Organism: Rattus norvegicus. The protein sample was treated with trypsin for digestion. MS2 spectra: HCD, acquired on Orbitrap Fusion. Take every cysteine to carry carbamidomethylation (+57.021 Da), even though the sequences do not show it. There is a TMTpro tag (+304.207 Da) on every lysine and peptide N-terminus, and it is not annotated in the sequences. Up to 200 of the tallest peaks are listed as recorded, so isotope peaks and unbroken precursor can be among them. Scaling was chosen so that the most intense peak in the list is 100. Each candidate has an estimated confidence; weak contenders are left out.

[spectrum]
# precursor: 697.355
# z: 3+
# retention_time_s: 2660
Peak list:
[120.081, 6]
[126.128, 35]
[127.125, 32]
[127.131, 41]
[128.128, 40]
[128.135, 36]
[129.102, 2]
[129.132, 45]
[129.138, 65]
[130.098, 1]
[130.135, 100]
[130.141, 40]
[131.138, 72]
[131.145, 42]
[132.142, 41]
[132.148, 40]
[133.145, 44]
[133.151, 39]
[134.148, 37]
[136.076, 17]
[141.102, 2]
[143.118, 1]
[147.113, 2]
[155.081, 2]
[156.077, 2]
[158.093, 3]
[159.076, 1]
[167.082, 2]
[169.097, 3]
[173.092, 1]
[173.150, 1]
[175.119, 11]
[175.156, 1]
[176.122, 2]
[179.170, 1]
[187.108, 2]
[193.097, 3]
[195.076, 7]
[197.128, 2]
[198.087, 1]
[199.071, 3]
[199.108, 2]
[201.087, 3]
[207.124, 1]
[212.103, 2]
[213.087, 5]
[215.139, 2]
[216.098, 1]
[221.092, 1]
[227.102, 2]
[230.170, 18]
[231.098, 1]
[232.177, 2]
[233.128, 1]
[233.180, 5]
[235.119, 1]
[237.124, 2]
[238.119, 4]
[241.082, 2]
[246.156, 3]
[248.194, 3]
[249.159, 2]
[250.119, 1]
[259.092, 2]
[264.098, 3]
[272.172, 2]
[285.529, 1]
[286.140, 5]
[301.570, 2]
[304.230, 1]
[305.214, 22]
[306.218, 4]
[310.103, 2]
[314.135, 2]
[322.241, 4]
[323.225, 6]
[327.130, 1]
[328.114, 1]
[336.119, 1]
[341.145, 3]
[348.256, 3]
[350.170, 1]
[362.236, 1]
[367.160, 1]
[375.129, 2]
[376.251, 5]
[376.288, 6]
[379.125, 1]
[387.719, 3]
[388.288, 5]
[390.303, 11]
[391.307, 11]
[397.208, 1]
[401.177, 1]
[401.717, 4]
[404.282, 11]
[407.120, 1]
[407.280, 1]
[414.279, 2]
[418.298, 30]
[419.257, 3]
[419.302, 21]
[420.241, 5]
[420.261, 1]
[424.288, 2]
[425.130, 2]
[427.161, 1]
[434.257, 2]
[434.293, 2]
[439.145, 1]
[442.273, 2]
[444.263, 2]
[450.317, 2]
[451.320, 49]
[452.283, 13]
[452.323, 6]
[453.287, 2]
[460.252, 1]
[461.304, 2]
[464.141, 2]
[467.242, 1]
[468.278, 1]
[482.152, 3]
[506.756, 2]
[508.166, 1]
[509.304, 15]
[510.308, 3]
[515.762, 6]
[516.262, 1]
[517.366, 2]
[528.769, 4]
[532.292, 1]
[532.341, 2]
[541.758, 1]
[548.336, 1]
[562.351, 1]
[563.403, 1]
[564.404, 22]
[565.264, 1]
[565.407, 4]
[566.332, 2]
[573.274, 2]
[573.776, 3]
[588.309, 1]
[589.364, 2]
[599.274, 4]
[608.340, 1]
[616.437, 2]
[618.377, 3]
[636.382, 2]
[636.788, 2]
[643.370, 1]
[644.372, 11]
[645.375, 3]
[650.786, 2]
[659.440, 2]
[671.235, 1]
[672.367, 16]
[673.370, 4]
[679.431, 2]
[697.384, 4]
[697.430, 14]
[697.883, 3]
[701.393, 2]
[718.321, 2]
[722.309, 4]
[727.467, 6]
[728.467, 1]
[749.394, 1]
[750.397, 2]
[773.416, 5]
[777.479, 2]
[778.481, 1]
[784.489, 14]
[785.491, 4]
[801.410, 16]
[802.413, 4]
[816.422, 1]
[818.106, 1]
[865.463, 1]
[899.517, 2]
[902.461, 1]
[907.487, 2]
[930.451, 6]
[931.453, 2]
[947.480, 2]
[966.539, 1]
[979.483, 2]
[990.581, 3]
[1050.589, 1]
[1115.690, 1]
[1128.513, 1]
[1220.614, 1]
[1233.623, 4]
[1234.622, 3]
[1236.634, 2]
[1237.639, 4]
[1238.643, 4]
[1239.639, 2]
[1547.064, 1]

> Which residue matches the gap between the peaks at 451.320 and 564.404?
Difference 113.084, in line with leucine or isoleucine (L/I) (residue mass 113.084).

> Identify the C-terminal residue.
Lysine (K).

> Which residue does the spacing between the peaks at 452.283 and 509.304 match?
The gap comes to 57.021. The residue that fits is glycine (G), residue mass 57.021.

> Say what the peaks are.
451.320 is y1 +K, 564.404 is y2 +L, 727.467 is y3 +Y, 784.489 is y4 +G, 452.283 is b1 +F, 509.304 is b2 +G, 672.367 is b3 +Y, 801.410 is b4 +E, 930.451 is b5 +E, 434.293 is y1-NH3, 1128.513 is b7-CH4SO, 424.288 is a1, 644.372 is a3, 773.416 is a4, 902.461 is a5, 120.081 is imm. F, 136.076 is imm. Y, 305.214 is intact tag, 126.128 is reporter ion, 127.125 is reporter ion, 127.131 is reporter ion, 128.128 is reporter ion, 128.135 is reporter ion, 129.132 is reporter ion, 129.138 is reporter ion, 130.135 is reporter ion, 130.141 is reporter ion, 131.138 is reporter ion, 131.145 is reporter ion, 132.142 is reporter ion, 132.148 is reporter ion, 133.145 is reporter ion, 133.151 is reporter ion, 134.148 is reporter ion, 306.218 is intact tag 13C, 452.323 is y1 13C, 453.287 is b1 13C, 510.308 is b2 13C, 565.407 is y2 13C, 645.375 is a3 13C, 673.370 is b3 13C, 728.467 is y3 13C, 785.491 is y4 13C, 802.413 is b4 13C, 931.453 is b5 13C

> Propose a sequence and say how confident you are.
FGYEEM[+15.9949]DNGYLK
Est. probability: 90%

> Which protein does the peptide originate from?
Peroxisomal acyl-coenzyme A oxidase 1 (Acox1, P07872), residues 230 to 241.

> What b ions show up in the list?
b1, b2, b3, b4 and b5.

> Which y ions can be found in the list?
y1, y2, y3 and y4.